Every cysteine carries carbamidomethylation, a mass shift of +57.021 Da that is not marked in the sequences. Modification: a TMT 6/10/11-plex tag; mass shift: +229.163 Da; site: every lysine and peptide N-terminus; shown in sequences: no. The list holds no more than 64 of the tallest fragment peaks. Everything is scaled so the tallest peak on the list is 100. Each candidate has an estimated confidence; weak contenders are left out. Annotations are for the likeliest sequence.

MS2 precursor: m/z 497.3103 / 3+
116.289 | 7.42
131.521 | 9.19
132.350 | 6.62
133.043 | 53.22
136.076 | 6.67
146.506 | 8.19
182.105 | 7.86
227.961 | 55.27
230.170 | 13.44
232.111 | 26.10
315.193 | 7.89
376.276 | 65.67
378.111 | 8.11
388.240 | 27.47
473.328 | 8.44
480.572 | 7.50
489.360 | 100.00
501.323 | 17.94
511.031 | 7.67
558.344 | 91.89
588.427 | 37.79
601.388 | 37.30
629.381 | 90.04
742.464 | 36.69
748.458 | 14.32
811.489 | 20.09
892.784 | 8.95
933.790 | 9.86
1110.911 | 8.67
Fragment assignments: 376.276 [y1 +K] | 489.360 [y2 +I] | 588.427 [y3 +V] | 748.458 [y4 +C] | 388.240 [b2 +SA] | 501.323 [b3 +L] | 558.344 [b4 +G] | 629.381 [b5 +A] | 742.464 [b6 +L] | 473.328 [a3] | 601.388 [a5] | 133.043 [imm(C(cam))] | 230.170 [cleaved tag]
Best match: SALGALCVIK 99%
PTMs: only the fixed ones
Formula: C61[13C]8H122N14[15N]2O17S
Share of listed intensity explained: 74%
Bond coverage: 8 of 9
Taxon: Drosophila melanogaster
Order not fixed by the main ion series: S1-A2

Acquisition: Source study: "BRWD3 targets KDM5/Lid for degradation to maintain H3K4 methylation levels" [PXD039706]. Sample origin: Drosophila melanogaster. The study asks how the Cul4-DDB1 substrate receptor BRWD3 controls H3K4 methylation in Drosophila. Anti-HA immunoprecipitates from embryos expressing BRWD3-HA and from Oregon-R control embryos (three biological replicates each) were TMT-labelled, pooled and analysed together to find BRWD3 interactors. Experimental condition: material: embryos; time: 18-24 h after egg laying; extract: anti-HA immunoprecipitation; mixed conditions: BRWD3-HA IP and Oregon-R control IP, 3 replicates each. Digested with trypsin. Run on Orbitrap Fusion, fragmented with HCD.